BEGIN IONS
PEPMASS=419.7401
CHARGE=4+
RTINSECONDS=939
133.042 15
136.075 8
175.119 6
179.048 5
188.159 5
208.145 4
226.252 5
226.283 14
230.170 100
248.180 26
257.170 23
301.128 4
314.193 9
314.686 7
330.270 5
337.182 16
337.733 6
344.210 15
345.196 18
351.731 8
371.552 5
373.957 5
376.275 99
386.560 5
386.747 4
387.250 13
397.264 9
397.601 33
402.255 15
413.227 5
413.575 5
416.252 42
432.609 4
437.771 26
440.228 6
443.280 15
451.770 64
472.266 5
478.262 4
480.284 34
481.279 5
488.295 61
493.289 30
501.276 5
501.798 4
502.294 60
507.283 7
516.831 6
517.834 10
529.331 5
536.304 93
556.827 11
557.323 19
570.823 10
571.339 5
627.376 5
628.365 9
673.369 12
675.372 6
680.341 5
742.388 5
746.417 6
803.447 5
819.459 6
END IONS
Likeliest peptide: (+229.16)-DK(+229.16)EATHC(+57.02)K(+229.16)
How sure: very high, 99%
Alternative assignments: none found
Modifications: a TMT 6/10/11-plex tag on the N-terminus, a TMT 6/10/11-plex tag on K2, carbamidomethylation on C7 and a TMT 6/10/11-plex tag on K8
Error: -1.1 ppm
Bonds covered: 7 of 7
Protein match: RUN and FYVE domain-containing protein 2 (RUFY2, Q8WXA3)
Residues: 540-547
Taxon: Homo sapiens
Ions assigned:
376.275 y1
536.304 y2
673.369 y3
337.182 y3²⁺
345.196 b1
351.731 b2²⁺
416.252 b3²⁺
451.770 b4²⁺
502.294 b5²⁺
570.823 b6²⁺
493.289 b5-H2O²⁺
133.042 imm C(cam)
230.170 intact tag

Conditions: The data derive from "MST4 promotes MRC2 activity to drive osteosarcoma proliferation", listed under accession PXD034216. Source organism: Homo sapiens. Protein cleavage by trypsin. The fragmentation method was HCD, and the measurements were made on Orbitrap Fusion.